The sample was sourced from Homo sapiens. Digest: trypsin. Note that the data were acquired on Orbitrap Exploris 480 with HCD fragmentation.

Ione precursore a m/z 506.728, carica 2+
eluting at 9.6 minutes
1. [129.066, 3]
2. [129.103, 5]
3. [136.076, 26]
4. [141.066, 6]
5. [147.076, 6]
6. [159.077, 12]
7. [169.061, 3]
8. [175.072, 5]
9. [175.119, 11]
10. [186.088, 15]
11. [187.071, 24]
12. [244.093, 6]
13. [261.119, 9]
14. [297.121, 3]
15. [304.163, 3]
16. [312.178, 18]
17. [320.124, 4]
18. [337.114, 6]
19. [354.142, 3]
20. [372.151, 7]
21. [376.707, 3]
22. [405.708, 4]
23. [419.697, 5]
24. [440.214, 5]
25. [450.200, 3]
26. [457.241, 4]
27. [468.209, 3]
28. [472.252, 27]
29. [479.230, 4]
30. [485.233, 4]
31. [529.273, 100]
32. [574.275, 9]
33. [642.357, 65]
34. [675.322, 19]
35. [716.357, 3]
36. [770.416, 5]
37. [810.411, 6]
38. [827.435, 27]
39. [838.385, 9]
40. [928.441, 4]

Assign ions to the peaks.
m/z 175.119: y1
m/z 312.178: y2
m/z 574.275: y4
m/z 675.322: y5
m/z 838.385: y6
m/z 419.697: y6 2+
m/z 175.072: b2
m/z 320.124: b3-H2O
m/z 147.076: a2
m/z 136.076: imm(Y)

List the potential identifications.
SSYTFDHR 99%

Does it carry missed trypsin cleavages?
None present.

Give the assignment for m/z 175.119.
The peak at m/z 175.119 is y1: the last residue (R), charge 1+.

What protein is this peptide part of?
Galectin-10 (CLC, Q05315), residues 108 to 115.